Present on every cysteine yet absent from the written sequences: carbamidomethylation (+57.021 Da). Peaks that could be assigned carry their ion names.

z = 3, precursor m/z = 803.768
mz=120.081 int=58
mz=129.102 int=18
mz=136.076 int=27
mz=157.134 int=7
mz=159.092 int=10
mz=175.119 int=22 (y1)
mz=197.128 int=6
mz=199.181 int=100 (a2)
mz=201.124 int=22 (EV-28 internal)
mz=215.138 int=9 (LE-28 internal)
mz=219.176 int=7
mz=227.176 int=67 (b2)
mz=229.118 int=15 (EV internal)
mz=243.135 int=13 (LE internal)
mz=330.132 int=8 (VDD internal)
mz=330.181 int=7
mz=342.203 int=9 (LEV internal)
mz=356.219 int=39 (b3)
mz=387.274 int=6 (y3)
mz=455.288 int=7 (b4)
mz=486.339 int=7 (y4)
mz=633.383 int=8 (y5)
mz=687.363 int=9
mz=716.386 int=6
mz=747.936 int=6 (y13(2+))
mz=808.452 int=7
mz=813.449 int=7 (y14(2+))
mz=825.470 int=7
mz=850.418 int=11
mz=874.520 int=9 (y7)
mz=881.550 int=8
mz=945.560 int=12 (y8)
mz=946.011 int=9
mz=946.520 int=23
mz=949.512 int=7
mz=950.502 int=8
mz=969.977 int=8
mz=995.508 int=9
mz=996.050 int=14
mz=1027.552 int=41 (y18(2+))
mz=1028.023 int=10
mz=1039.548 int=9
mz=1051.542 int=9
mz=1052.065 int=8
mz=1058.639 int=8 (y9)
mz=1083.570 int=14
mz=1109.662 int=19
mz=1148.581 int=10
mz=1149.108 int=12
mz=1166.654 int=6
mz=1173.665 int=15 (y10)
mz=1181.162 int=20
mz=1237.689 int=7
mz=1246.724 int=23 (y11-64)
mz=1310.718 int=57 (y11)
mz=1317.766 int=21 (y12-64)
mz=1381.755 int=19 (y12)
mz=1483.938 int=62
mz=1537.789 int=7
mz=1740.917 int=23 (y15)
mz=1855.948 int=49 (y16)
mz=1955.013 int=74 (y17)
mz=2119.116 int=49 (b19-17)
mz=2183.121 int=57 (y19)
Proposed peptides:
1) LLEVVDDMLAHDIAQLM(ox)VLVR (0.99)
Formula: C106H181N27O32S2; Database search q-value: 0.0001; Protein: EH domain-containing protein 3 (EHD3, Q9NZN3); Position in protein: 378-398; Order not shown by the fragments: Q15-L16, L19-V20

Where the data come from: Species: Homo sapiens. The sample: material: laser-microdissected glomeruli (FFPE kidney biopsy). The sample was digested using trypsin.